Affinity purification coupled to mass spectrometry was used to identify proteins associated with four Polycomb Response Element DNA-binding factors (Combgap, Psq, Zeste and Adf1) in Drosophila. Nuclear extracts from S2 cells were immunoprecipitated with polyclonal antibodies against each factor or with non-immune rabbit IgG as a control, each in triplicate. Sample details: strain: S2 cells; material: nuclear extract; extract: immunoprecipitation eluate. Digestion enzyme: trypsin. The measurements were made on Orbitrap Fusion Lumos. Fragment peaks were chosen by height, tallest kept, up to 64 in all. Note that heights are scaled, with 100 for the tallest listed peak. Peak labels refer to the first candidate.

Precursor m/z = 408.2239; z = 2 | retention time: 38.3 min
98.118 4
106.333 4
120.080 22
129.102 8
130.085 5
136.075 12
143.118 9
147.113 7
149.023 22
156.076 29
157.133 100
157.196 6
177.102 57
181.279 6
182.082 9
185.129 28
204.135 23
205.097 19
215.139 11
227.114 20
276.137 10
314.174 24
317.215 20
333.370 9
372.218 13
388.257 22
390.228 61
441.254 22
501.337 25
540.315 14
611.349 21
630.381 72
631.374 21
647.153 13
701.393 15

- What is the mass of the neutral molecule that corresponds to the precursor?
  It comes to 814.433 Da, via (m/z − 1.00728) × 2.

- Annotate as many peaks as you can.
  120.080 imm. F, 156.076 y1+, 177.102 a2+, 205.097 b2+, 227.114 y2+, 276.137 b3+, 441.254 y4+, 540.315 y5+, 611.349 y6+

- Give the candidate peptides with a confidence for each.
  GFAVTLAH
Confidence: firm, 99%
Alternative assignments: none close

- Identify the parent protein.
  NADH dehydrogenase (ubiquinone) 23 kDa subunit (ND-23, Q9VF27), residues 74 to 81.

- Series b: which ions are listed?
  b2 and b3.